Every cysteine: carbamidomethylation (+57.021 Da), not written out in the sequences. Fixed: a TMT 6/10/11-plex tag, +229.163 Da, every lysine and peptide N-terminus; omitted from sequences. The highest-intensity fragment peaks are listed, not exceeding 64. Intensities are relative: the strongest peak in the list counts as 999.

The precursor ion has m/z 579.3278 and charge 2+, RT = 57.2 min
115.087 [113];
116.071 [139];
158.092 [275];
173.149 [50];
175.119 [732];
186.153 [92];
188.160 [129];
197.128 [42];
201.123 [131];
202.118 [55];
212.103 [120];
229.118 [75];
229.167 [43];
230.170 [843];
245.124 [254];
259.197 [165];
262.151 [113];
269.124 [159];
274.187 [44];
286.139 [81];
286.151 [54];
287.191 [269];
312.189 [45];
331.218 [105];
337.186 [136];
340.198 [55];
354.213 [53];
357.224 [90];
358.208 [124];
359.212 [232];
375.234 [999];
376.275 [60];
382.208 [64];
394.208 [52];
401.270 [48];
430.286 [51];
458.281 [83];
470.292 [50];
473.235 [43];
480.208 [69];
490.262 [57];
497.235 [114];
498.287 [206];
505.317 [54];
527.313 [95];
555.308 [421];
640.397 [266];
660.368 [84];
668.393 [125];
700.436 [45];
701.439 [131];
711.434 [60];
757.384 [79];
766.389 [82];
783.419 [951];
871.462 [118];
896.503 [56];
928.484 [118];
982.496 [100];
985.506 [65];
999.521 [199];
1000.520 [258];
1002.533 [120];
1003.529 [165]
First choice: GPNGLDLSR (99%)
Modifications: only the fixed ones | Mass error: +0.6 ppm | Share of listed intensity explained: 70% | Cleavages seen: 7 of 8 | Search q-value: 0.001 | Measured neutral mass: 1156.641 Da | Residues the ladder does not order: P2-N3
Peak labels:
- 375.234: y3
- 783.419: b6
- 230.170: tag ion
- 175.119: y1
- 555.308: b4
- 158.092: y1-17
- 287.191: b1
- 640.397: a5
- 245.124: y2-17
- 498.287: b3
- 259.197: a1
- 269.124: int(PNG)
- 201.123: int(LS)
- 668.393: b5
- 358.208: y3-17
- 212.103: int(PN)
- 871.462: y8
- 497.235: int(PNGLD)
- 262.151: y2
- 527.313: a4
- 357.224: y3-18
- 660.368: y6
- 766.389: b6-17
- 286.139: int(GLD)
- 757.384: y7-17
- 229.118: int(LD)
- 382.208: int(PNGL)
- 490.262: y4
- 896.503: b7
- 470.292: a3
- 473.235: y4-17

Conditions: Proteins were digested with trypsin. Instrument used: Q Exactive. Fragmentation used: HCD.